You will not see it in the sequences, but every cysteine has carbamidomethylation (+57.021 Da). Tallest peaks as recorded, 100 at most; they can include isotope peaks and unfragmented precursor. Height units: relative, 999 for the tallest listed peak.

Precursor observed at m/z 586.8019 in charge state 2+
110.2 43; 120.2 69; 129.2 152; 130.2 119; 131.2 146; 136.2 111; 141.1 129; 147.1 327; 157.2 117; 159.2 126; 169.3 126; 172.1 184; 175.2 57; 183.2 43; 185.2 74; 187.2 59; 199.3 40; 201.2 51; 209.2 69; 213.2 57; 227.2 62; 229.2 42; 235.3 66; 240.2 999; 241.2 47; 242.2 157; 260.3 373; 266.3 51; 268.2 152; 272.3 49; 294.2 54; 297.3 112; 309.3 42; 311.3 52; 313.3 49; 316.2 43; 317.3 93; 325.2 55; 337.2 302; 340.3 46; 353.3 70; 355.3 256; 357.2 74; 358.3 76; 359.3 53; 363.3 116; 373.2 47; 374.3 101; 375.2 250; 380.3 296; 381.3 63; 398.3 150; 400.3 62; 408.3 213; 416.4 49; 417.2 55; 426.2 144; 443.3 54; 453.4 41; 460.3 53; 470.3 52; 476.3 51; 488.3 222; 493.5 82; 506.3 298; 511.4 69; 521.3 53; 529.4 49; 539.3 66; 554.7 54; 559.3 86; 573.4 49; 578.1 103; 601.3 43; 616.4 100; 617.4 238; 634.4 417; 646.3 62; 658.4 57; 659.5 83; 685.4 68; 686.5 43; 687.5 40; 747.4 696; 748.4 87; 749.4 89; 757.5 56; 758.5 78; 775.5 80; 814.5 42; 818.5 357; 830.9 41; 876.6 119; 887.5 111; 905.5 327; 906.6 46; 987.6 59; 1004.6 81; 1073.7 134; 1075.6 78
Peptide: D[-18.0106]GISALQMDIK
Match probability: 85%
Alternative assignments: none in contention
Monoisotopic mass: 1171.5907 Da
Intensity explained: 57%
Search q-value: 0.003
Neutral mass: 1171.589 Da
Order not shown by the fragments: G2-I3
Annotated peaks: 147.1 y1+ | 260.3 y2+ | 375.2 y3+ | 506.3 y4+ | 634.4 y5+ | 747.4 y6+ | 374.3 y6++ | 818.5 y7+ | 905.5 y8+ | 1075.6 y10+ | 268.2 b3+ | 355.3 b4+ | 426.2 b5+ | 539.3 b6+ | 129.2 y1-H2O+ | 242.2 y2-H2O+ | 358.3 y3-NH3+ | 488.3 y4-H2O+ | 616.4 y5-H2O+ | 617.4 y5-NH3+ | 887.5 y8-H2O+ | 337.2 b4-H2O+ | 408.3 b5-H2O+ | 521.3 b6-H2O+ | 240.2 a3+ | 398.3 a5+ | 511.4 a6+ | 578.1 precursor-H2O++ | 748.4 y6+ isotope | 906.6 y8+ isotope

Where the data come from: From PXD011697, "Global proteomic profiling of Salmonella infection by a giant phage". Recorded for this sample: organism: Salmonella enterica serovar Typhimurium; material: cells; medium: M9CA medium with glucose. The sample was digested using trypsin. Acquisition was done on Orbitrap Fusion Lumos. Fragment tolerance: 0.5 m/z.